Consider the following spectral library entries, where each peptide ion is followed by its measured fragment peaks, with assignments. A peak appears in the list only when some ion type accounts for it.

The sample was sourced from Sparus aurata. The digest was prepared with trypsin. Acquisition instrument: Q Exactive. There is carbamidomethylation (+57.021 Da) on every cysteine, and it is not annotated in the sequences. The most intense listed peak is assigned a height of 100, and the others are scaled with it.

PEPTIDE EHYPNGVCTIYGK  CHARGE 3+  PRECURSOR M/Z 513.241
```
Masse 136.075, Int. 100 [imm Y]
Masse 129.102, Int. 93 [y1-H2O]
Masse 367.196, Int. 93 [y3]
Masse 430.171, Int. 87 [b3]
Masse 204.134, Int. 85 [y2]
Masse 741.351, Int. 81 [y6]
Masse 267.108, Int. 58 [b2]
Masse 581.326, Int. 53 [y5]
```
Est. probability: 0.99